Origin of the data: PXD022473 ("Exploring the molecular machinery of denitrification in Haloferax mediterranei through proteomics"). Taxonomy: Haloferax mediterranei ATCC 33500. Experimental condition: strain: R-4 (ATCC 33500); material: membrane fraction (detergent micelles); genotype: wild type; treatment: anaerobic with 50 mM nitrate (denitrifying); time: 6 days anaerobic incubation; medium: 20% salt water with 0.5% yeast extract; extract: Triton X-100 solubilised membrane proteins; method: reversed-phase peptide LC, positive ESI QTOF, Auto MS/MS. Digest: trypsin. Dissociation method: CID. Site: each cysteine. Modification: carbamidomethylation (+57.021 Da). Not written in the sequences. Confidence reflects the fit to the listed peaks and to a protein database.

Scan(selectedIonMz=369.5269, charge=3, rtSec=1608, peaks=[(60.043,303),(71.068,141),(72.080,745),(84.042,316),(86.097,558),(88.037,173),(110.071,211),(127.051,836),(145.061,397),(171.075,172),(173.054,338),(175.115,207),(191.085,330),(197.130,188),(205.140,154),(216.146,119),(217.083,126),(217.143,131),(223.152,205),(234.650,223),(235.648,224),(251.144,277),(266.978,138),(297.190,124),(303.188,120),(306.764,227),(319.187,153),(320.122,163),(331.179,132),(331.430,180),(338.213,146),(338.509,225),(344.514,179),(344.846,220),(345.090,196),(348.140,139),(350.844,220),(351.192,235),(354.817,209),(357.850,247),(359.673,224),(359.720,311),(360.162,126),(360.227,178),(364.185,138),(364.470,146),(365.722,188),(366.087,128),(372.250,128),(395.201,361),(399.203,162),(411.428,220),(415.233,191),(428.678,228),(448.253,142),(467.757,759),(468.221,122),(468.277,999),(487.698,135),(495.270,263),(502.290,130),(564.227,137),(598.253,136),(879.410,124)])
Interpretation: GDSELHPPVR
Match confidence: strong, 85%
Mods: none; Elemental formula: C47H75N15O16; Theoretical neutral mass: 1105.5516 Da; Precursor error: +6.5 ppm; Share of listed intensity explained: 24%; Backbone bonds with an ion: 3 of 9; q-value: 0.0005; Protein match: 3-isopropylmalate dehydratase (HFX_1652, I3R548); Protein positions: 64-73; Precursor neutral mass: 1105.559 Da; Residues whose order the peaks leave open: G1-D2, S3-E4, L5-H6, P7-R10
Peak labels: {"Imm-V": 72.080, "Imm-L/I": 86.097, "Imm-H": 110.071, "a2": 145.061, "b2": 173.054, "y4++": 234.650, "y6++": 359.720, "y7-H2O++": 415.233, "y8++": 467.757}